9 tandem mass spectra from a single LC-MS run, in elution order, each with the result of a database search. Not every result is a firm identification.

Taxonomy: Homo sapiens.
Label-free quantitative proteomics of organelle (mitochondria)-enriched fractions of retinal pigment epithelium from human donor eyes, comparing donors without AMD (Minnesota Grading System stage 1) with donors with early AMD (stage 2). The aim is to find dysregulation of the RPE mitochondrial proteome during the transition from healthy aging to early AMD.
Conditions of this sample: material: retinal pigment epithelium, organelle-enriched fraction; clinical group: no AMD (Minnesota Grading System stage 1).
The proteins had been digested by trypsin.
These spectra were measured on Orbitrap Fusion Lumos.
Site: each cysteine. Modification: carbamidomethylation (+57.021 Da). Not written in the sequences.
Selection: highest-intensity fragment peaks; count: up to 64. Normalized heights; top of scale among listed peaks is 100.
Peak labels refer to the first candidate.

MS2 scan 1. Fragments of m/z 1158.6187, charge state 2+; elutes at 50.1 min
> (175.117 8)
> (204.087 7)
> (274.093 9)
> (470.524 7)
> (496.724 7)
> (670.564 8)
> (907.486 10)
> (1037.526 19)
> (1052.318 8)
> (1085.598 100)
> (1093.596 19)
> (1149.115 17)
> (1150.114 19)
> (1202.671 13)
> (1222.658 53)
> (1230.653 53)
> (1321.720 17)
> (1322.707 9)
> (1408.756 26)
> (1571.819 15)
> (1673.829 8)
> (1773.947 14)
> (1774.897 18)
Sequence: no peptide assigned
Precursor neutral mass: 2315.223 Da
Part of the spectrum fits: LKGSGVTTYSVHPGTVQSELVR/2 at m/z 1158.12, with 175.117 = y1; 907.486 = b9; 1085.598 = y10; 1093.596 = b11; 1222.658 = y11; 1230.653 = b12; 1321.720 = y12; 1408.756 = y13; 1571.819 = y14

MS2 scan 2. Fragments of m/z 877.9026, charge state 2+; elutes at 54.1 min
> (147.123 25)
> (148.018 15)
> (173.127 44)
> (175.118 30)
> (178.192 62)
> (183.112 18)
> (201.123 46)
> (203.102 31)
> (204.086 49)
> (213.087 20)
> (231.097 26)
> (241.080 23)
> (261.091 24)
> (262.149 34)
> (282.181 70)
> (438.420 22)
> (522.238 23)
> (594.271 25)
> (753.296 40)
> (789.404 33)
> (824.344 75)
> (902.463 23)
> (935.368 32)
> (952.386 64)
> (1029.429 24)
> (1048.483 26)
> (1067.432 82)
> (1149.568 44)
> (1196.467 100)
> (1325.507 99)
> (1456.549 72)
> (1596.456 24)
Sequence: unidentified
Precursor neutral mass: 1753.791 Da

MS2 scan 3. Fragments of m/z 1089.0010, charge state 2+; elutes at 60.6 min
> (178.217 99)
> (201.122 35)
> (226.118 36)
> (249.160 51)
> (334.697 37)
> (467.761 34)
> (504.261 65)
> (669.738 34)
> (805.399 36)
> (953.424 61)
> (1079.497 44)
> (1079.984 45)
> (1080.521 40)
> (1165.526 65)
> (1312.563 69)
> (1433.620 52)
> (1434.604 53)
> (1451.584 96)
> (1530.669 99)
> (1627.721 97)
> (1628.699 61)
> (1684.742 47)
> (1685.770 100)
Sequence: unknown
Precursor neutral mass: 2175.987 Da

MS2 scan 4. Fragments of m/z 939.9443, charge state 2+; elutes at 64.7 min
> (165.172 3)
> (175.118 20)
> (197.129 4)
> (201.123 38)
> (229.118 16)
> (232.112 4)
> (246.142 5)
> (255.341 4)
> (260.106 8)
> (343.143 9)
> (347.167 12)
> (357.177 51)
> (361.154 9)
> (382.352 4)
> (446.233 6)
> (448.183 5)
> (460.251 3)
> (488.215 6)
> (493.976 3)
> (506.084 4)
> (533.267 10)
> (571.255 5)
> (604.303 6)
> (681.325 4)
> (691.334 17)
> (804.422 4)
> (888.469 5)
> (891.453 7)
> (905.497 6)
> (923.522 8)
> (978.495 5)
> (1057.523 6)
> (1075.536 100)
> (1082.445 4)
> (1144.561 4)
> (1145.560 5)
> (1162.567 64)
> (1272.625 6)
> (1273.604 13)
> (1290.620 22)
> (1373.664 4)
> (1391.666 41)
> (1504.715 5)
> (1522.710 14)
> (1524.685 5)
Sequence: no confident match
Precursor neutral mass: 1877.874 Da

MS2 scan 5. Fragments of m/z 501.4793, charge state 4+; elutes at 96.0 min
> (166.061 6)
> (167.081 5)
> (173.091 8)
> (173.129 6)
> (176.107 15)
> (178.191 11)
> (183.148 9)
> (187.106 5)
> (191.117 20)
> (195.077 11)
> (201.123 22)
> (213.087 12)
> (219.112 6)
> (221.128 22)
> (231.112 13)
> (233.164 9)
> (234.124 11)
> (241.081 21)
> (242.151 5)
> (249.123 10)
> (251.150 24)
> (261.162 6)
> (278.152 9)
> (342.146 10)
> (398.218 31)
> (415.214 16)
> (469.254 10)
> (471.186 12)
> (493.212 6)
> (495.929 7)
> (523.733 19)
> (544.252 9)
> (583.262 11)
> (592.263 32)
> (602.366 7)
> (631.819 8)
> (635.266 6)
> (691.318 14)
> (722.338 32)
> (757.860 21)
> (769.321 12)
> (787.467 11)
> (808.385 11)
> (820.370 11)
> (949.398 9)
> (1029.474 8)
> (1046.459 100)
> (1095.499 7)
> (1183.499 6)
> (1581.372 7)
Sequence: unassigned
Precursor neutral mass: 2001.888 Da

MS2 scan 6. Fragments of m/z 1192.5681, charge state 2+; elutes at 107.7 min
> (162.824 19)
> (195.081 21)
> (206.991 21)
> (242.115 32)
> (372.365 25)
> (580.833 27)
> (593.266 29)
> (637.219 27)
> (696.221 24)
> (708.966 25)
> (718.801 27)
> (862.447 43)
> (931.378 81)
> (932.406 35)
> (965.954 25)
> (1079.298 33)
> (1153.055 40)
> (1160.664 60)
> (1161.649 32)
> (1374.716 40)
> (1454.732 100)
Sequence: not identified
Precursor neutral mass: 2383.122 Da

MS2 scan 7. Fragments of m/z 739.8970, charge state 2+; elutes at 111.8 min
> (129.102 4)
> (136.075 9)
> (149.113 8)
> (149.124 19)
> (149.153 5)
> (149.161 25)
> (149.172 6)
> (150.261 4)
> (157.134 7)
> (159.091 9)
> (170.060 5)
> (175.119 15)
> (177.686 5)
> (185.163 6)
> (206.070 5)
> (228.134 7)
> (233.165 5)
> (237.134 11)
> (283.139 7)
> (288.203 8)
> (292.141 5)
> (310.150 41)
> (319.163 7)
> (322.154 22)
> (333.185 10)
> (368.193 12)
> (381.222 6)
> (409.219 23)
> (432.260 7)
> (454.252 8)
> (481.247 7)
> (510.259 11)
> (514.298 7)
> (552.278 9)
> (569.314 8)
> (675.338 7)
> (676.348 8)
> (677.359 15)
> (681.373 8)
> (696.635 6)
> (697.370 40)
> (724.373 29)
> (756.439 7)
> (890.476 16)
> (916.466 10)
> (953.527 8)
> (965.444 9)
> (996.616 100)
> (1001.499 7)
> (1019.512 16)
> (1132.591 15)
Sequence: no confident match
Precursor neutral mass: 1477.779 Da

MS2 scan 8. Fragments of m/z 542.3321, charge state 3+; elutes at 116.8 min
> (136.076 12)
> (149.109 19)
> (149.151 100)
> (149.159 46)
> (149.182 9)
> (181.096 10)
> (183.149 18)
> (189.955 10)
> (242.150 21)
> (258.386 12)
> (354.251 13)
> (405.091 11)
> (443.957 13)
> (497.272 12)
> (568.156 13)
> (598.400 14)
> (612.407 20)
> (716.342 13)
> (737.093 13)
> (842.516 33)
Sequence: not identified
Precursor neutral mass: 1623.974 Da

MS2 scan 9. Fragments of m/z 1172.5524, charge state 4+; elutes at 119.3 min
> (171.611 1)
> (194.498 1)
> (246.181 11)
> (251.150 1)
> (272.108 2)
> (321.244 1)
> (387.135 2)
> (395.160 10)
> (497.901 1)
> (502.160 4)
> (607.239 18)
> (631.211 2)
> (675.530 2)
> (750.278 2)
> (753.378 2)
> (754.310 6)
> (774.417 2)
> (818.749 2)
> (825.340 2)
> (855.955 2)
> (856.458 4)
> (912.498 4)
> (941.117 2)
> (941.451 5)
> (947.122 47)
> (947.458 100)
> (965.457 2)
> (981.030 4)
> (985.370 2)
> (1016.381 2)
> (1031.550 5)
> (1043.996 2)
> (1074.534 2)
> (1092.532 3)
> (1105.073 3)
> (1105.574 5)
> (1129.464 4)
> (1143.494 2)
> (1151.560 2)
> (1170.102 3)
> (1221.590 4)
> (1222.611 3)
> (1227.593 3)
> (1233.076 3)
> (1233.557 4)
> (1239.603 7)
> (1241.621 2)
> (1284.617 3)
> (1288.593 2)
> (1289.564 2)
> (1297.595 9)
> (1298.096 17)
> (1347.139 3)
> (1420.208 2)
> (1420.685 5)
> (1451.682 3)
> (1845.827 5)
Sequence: unknown
Precursor neutral mass: 4686.180 Da